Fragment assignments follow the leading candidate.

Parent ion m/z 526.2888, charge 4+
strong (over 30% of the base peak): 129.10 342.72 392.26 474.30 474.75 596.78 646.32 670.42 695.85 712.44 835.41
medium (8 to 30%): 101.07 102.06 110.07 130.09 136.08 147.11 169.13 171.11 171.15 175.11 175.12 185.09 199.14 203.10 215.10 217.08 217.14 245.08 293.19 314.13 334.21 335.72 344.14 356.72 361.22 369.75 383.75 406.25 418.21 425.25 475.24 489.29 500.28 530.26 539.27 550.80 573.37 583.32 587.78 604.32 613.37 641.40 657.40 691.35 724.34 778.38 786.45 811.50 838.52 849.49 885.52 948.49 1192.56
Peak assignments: a2 = 101.07; imm(E) = 102.06; int. LG = 171.11; int. VV-28 = 171.15; y1 = 175.12; int. VV = 199.14; int. VD = 215.10; int. DE-28 = 217.08; int. DE = 245.08; int. VDE = 344.14; b7^2 = 356.72; b8^2 = 406.25; y7^2 = 418.21; y8^2 = 474.75; b5 = 500.28; y9-18^2 = 530.26; y9^2 = 539.27; y10-18^2 = 587.78; y10^2 = 596.78; y4 = 604.32; b6 = 613.37; y11^2 = 646.32; y5 = 691.35; y12^2 = 695.85; b7 = 712.44; y6 = 778.38; b8 = 811.50; y7 = 835.41; y8 = 948.49; y10 = 1192.56
Suggested sequence: AGKKDLVVVDELGSSDKWR (99%)
Chemical formula: C92H152N26O30
Calculated monoisotopic mass: 2101.1168 Da
Precursor error: +4.4 ppm
Matched intensity: 56%
Bonds covered: 12 of 18
Protein match: ADP-L-glycero-D-manno-heptose-6-epimerase (hldD, B2UQ57)
Organism: Akkermansia muciniphila
Residues the ladder does not order: A1-D5, D16-W18
Likely also present: TTEPYGKKNPFPAPVLSVR (4+), giving b2 = 203.10; y3 = 361.22; y4 = 474.30; y5 = 573.37; y6 = 670.42

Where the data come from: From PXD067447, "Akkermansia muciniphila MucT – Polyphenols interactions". The origin of the sample is Akkermansia muciniphila ATCC BAA-835. Conditions of this sample: strain: MucT (ATCC BAA-835); material: cells; medium: basal medium; treatment: vehicle control; time: 12 h. Proteins were cut into peptides with trypsin. For these measurements the instrument was Orbitrap Exploris 480 and fragmentation was done by HCD.